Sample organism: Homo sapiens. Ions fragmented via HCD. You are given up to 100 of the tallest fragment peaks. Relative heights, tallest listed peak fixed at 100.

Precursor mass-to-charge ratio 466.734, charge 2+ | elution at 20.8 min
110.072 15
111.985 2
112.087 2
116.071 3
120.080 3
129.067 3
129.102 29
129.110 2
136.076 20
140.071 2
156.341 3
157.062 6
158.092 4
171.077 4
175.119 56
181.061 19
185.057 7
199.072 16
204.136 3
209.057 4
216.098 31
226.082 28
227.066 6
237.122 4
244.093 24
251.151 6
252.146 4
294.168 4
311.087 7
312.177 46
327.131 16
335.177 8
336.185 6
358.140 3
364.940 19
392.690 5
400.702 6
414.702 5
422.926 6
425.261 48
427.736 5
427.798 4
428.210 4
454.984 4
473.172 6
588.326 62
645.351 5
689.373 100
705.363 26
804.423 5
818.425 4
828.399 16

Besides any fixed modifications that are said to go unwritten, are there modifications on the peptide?
Modifications to report: none.

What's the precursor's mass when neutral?
931.453 Da, which is the difference m/z − 1.00728 multiplied by 2.

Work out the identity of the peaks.
y5+ at 689.373, y4+ at 588.326, y1+ at 175.119, y3+ at 425.261, y2+ at 312.177, a2+ at 216.098, b2-H2O+ at 226.082, b2+ at 244.093, Imm-Y at 136.076, b3-H2O+ at 327.131, Imm-H at 110.072, b2-NH3+ at 227.066, y6-H2O++ at 400.702, y5-H2O++ at 336.185, internal-LH at 251.151, y1-NH3+ at 158.092, y2-H2O+ at 294.168, Imm-R-NH3 at 112.087

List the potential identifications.
NETYLHR (firm)

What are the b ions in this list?
b2.